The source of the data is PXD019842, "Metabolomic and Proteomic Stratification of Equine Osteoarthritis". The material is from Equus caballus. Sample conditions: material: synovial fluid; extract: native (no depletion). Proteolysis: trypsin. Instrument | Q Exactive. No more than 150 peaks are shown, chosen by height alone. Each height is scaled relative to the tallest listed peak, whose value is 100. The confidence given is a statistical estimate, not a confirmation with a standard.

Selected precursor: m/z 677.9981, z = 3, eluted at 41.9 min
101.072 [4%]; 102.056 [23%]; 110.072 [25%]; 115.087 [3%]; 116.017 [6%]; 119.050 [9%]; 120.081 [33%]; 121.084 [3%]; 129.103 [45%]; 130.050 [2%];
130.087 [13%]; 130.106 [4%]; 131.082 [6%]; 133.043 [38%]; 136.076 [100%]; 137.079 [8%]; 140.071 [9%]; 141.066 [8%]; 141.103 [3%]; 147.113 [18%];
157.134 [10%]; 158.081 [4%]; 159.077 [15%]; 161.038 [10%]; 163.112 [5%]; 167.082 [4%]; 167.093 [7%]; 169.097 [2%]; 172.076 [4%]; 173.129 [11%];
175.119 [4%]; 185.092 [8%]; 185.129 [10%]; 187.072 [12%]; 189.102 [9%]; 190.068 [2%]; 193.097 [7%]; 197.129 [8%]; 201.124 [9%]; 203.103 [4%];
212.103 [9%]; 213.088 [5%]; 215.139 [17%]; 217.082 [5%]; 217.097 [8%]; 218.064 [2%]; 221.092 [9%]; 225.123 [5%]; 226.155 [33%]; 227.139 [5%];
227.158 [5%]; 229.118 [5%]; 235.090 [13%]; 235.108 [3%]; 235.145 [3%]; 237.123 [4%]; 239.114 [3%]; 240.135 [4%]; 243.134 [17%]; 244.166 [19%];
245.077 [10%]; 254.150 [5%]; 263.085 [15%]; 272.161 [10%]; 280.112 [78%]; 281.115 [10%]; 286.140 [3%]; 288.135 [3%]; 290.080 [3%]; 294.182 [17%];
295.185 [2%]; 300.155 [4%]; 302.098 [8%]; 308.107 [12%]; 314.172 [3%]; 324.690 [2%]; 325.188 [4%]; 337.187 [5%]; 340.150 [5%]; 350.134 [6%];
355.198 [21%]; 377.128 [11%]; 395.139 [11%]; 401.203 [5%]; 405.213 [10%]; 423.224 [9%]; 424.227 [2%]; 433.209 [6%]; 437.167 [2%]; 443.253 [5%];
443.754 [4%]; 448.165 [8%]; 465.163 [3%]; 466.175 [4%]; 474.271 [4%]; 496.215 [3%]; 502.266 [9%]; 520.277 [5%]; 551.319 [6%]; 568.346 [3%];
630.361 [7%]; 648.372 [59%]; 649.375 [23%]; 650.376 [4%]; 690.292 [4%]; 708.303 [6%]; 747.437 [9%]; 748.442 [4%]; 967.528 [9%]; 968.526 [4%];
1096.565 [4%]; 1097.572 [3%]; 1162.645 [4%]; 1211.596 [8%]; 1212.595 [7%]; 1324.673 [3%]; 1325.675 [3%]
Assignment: C(cam)FSALELDEGYVPKEFK, secure
Molecular formula: C93H138N20O29S
Share of listed intensity explained: 77%
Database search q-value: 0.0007
Precursor neutral mass: 2030.972 Da
Stretches of unproven order: C1-F2, L5-E6, G10-Y11
Assignments: {"147.11": "y1", "294.18": "y2", "423.22": "y3", "551.32": "y4", "648.37": "y5", "324.69": "y5++", "747.44": "y6", "967.53": "y8", "1096.57": "y9", "1211.60": "y10", "1324.67": "y11", "308.11": "b2", "395.14": "b3", "466.18": "b4", "708.30": "b6", "129.10": "y1-H2O", "130.09": "y1-NH3", "405.21": "y3-H2O", "630.36": "y5-H2O", "377.13": "b3-H2O", "448.17": "b4-H2O", "690.29": "b6-H2O", "133.04": "a1", "280.11": "a2", "131.08": "int. SA-CO", "141.07": "int. SA-H2O", "157.13": "int. AL-CO", "159.08": "int. SA", "185.13": "int. AL", "187.07": "int. EG", "193.10": "int. GY-CO", "197.13": "int. VP", "201.12": "int. LD-CO", "215.14": "int. LE-CO", "217.08": "int. DE-CO", "217.10": "int. FS-H2O", "221.09": "int. GY", "225.12": "int. LE-H2O", "226.16": "int. PK", "229.12": "int. LD", "235.11": "int. FS", "243.13": "int. LE", "245.08": "int. DE", "254.15": "int. SAL-H2O", "272.16": "int. SAL", "302.10": "int. DEG", "314.17": "int. ALE", "337.19": "int. PKE-H2O", "350.13": "int. EGY", "355.20": "int. PKE", "401.20": "int. SALE", "465.16": "int. DEGY", "502.27": "int. PKEF", "102.06": "Imm-E", "120.08": "Imm-F", "136.08": "Imm-Y", "121.08": "Imm-F 13C", "130.11": "y1-H2O 13C", "137.08": "Imm-Y 13C", "227.16": "int. PK 13C", "281.12": "a2 13C", "295.19": "y2 13C", "424.23": "y3 13C", "649.38": "y5 13C", "650.38": "y5 13C2", "748.44": "y6 13C", "968.53": "y8 13C", "1097.57": "y9 13C", "1212.60": "y10 13C", "1325.68": "y11 13C"}